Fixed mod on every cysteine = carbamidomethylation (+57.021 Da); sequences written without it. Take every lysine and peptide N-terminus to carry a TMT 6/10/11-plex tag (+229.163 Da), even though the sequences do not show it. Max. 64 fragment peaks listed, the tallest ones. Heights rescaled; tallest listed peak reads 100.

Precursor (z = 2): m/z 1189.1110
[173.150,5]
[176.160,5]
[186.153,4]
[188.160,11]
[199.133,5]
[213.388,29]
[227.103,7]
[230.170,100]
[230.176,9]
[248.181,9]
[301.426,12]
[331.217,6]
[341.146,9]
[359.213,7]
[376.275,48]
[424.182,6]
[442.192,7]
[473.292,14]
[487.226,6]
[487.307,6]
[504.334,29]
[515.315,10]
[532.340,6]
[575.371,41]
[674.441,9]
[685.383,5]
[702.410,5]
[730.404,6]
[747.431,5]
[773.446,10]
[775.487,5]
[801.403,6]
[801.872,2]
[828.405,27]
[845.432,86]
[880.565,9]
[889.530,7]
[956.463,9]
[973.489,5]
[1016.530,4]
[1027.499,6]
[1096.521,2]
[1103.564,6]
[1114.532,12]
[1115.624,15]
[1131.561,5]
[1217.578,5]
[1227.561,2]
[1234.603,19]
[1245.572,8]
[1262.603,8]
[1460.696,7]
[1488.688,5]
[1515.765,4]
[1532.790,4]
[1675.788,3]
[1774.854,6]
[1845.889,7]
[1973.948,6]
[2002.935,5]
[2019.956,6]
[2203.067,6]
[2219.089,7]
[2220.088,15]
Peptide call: ERNTDQASMPENTVAQK 99%
Elemental formula: C92[13C]8H167N27[15N]2O35S
Theoretical neutral mass: 2376.2109 Da
Error: -1.5 ppm
Explained intensity: 71%
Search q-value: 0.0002
Source protein: Myosin-10 (Myh10, Q61879)
Protein positions: 364-380
Taxon: Mus musculus
Precursor neutral mass: 2376.207 Da
Peaks accounted for:
[173.150,5] none
[176.160,5] none
[186.153,4] none
[188.160,11] none
[199.133,5] none
[213.388,29] none
[227.103,7] internal-PE
[230.170,100] cleaved tag
[230.176,9] none
[248.181,9] none
[301.426,12] none
[331.217,6] a1
[341.146,9] internal-PEN
[359.213,7] b1
[376.275,48] y1
[424.182,6] none
[442.192,7] internal-PENT
[473.292,14] none
[487.226,6] internal-RNTD
[487.307,6] y2-NH3
[504.334,29] y2
[515.315,10] b2
[532.340,6] none
[575.371,41] y3
[674.441,9] y4
[685.383,5] none
[702.410,5] a4
[730.404,6] b4
[747.431,5] none
[773.446,10] none
[775.487,5] y5
[801.403,6] none
[801.872,2] b12^2
[828.405,27] b5-NH3
[845.432,86] b5
[880.565,9] none
[889.530,7] y6
[956.463,9] b6-NH3
[973.489,5] b6
[1016.530,4] none
[1027.499,6] b7-NH3
[1096.521,2] none
[1103.564,6] a8
[1114.532,12] b8-NH3
[1115.624,15] y8
[1131.561,5] b8
[1217.578,5] none
[1227.561,2] none
[1234.603,19] a9
[1245.572,8] b9-NH3
[1262.603,8] b9
[1460.696,7] a11
[1488.688,5] b11
[1515.765,4] y12-NH3
[1532.790,4] y12
[1675.788,3] none
[1774.854,6] none
[1845.889,7] y15-NH3
[1973.948,6] none
[2002.935,5] none
[2019.956,6] none
[2203.067,6] none
[2219.089,7] none
[2220.088,15] none

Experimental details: Source species: Mus musculus. Sample conditions: run type: fraction series; material: hippocampus; time: 12 months of age; extract: RIPA-insoluble fraction (8 M urea, 2% SDS); tmt mix: wild type and N40K transgenic; fraction: 25. Proteolytic enzyme: trypsin. Recorded with HCD fragmentation (instrument: Q Exactive HF).